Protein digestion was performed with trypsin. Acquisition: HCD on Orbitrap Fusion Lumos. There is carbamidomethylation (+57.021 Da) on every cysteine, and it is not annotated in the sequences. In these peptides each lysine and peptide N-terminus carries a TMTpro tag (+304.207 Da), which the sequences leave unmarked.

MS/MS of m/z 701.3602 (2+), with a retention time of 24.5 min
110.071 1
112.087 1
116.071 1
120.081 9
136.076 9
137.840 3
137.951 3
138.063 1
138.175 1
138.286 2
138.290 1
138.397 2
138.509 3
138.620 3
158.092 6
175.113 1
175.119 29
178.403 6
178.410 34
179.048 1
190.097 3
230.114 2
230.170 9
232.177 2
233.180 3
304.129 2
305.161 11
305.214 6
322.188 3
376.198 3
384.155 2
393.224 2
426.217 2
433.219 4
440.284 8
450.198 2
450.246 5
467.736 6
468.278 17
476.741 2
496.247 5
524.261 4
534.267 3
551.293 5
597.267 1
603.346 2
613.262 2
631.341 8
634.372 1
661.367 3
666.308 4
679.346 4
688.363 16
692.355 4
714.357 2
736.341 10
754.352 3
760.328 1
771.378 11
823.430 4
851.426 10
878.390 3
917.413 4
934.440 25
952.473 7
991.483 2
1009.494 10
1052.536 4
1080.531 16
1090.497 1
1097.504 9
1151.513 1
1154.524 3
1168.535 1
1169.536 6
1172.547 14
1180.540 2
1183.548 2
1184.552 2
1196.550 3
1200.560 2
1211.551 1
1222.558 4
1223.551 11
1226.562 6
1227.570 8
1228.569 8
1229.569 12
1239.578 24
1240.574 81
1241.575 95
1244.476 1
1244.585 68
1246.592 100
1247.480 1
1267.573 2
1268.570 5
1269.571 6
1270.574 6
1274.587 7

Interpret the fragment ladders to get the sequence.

A neutral mass of 1400.706 Da follows from the precursor at m/z 701.3602 with charge 2+.

y-ion ladder, read starting at the C-terminus, from H2O plus a proton (19.018):
y1 175.119: +156.101 = R
y2 322.188: +147.069 = F
y3 393.224: +71.036 = A
y4 450.246: +57.022 = G
y5 551.293: +101.047 = T
y6 714.357: +163.064 = Y
y7 771.378: +57.021 = G
y8 934.440: +163.062 = Y
Step from the final y ion to the whole peptide (MH+): 467.27 = Y with the terminal +304.21

b ladder, starting at 1.007 for a proton, read from the N-terminus:
b1 468.278: +467.271 = Y with the terminal +304.21
b2 631.341: +163.063 = Y
b3 688.363: +57.022 = G
b4 851.426: +163.063 = Y
b5 952.473: +101.047 = T
b6 1009.494: +57.021 = G
b7 1080.531: +71.037 = A
The last b ion falls 303.17 short of MH+ minus water, which corresponds to perhaps F + R (order unknown)

Calculated mass 1400.705 Da; matched peptide YYGYTGAFR.

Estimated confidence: very strong, 99%
Matched peaks: y1 175.119, y8 934.440, b1 468.278, b7 1080.531, b3 688.363, y7 771.378, y2-NH3 305.161, b6 1009.494, b4 851.426, imm(Y) 136.076, imm(F) 120.081, a1 440.284, b2 631.341, b5 952.473, y1-NH3 158.092, cleaved tag 305.214, y5 551.293, y4 450.246, a4 823.430, a7 1052.536, precursor-H2O^2 692.355, y4-NH3 433.219, y8-NH3 917.413, y2 322.188, y5-NH3 534.267, y7-NH3 754.352, y3-NH3 376.198, y6 714.357, a2 603.346, y3 393.224, b6-H2O 991.483, int. TGA 230.114, int. YGY 384.155, imm(R-NH3) 112.087